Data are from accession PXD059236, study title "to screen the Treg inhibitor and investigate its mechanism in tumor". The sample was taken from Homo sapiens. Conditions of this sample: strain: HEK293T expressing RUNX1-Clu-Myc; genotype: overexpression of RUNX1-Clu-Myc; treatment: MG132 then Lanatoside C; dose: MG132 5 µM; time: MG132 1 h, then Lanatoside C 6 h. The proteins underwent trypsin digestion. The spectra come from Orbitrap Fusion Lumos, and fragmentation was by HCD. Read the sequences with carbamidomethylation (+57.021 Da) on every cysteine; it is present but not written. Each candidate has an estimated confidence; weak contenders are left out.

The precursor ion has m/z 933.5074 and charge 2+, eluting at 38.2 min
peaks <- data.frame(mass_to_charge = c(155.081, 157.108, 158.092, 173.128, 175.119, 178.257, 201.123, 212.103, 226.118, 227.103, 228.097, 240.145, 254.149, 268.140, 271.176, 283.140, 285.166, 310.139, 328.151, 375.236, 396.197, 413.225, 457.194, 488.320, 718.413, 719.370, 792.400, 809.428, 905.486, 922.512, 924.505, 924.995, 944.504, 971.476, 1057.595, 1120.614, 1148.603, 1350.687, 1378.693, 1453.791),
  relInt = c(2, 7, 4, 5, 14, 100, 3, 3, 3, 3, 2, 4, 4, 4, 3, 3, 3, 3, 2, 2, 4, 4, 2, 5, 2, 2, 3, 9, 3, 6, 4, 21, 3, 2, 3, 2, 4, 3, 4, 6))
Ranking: {"RQQPGIELPETELSLR": "99%"}
Mass error: -0.2 ppm
Explained intensity: 55%
Bonds covered: 8 of 15
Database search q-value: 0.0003
Species: Homo sapiens
Precursor neutral mass: 1865.000 Da
Order not shown by the fragments: R1-Q2, P4-E7, P9-E10, T11-E12, S14-L15
Ions assigned: 155.081: PG internal | 157.108: y(1)-H2O | 158.092: y(1)-NH3 | 173.128: LS-CO internal | 175.119: y(1) | 201.123: LS internal | 226.118: QP internal | 227.103: PE internal | 268.140: b(2)-NH3 | 271.176: y(2)-NH3 | 283.140: QPG internal | 285.166: b(2) | 310.139: PET-H2O internal | 328.151: PET internal | 375.236: y(3) | 396.197: b(3)-NH3 | 413.225: b(3) | 457.194: PETE internal | 488.320: y(4) | 718.413: y(6) | 792.400: b(7)-NH3 | 809.428: b(7) | 905.486: b(8)-NH3 | 922.512: b(8) | 924.505: parent-H2O++ | 924.995: parent-NH3++ | 944.504: y(8) | 1057.595: y(9) | 1120.614: a(10) | 1148.603: b(10) | 1378.693: b(12) | 1453.791: y(13)